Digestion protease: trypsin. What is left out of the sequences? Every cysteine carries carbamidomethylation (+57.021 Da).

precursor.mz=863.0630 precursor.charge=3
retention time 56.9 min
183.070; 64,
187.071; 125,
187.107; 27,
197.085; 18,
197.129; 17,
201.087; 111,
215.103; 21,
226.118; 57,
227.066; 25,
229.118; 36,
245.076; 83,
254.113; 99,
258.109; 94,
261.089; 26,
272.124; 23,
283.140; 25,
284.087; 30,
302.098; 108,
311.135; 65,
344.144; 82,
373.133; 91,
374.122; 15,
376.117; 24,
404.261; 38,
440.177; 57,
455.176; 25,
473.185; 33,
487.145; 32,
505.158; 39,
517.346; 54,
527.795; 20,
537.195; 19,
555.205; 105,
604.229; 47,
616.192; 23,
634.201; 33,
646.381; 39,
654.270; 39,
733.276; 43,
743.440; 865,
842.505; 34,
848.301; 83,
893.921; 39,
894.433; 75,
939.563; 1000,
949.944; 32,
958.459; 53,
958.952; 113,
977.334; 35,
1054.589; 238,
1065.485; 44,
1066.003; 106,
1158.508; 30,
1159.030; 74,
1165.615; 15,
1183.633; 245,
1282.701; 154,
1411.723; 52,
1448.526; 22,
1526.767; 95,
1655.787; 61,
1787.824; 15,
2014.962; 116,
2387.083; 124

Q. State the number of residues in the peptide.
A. Peptide length = 23 residues.

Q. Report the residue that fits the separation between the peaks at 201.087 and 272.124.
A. The interval measures 71.037 and matches alanine (A), residue mass 71.037.

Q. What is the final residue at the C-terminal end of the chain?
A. Arginine (R)

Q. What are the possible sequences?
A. EAAGEDVEMEDEVEDPVPELTKR
P(correct): 99%

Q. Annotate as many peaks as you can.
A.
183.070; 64 ?,
187.071; 125 int. GE,
187.107; 27 int. DV-CO,
197.085; 18 ?,
197.129; 17 int. PV,
201.087; 111 b2+,
215.103; 21 int. DV,
226.118; 57 ?,
227.066; 25 int. ED-H2O,
229.118; 36 int. VE,
245.076; 83 int. ED,
254.113; 99 b3-H2O+,
258.109; 94 int. AGE,
261.089; 26 int. EM,
272.124; 23 b3+,
283.140; 25 ?,
284.087; 30 int. GED-H2O,
302.098; 108 int. GED,
311.135; 65 b4-H2O+,
344.144; 82 int. EDV,
373.133; 91 int. AGED,
374.122; 15 int. EDE,
376.117; 24 int. MED,
404.261; 38 y3+,
440.177; 57 b5-H2O+,
455.176; 25 ?,
473.185; 33 int. EDVE,
487.145; 32 ?,
505.158; 39 int. EMED,
517.346; 54 y4+,
527.795; 20 y9++,
537.195; 19 ?,
555.205; 105 b6-H2O+,
604.229; 47 ?,
616.192; 23 ?,
634.201; 33 ?,
646.381; 39 y5+,
654.270; 39 b7-H2O+,
733.276; 43 ?,
743.440; 865 y6+,
842.505; 34 y7+,
848.301; 83 ?,
893.921; 39 y15++,
894.433; 75 ?,
939.563; 1000 y8+,
949.944; 32 y16-NH3++,
958.459; 53 y16++,
958.952; 113 ?,
977.334; 35 ?,
1054.589; 238 y9+,
1065.485; 44 y18++,
1066.003; 106 ?,
1158.508; 30 y20++,
1159.030; 74 ?,
1165.615; 15 y10-H2O+,
1183.633; 245 y10+,
1282.701; 154 y11+,
1411.723; 52 y12+,
1448.526; 22 ?,
1526.767; 95 y13+,
1655.787; 61 y14+,
1787.824; 15 ?,
2014.962; 116 y17+,
2387.083; 124 y21+

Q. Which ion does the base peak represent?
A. That's y8+ at m/z 939.563, in other words the last 8 residues (PVPELTKR), charge 1+.

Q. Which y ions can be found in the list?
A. y3, y4, y5, y6, y7, y8, y9, y10, y11, y12, y13, y14, y15, y16, y17, y18, y20 and y21.

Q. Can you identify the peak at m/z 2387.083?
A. Identity of m/z 2387.083: y21+ - the last 21 residues (AGEDVEMEDEVEDPVPELTKR), charge 1+.

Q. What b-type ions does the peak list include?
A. b2 and b3.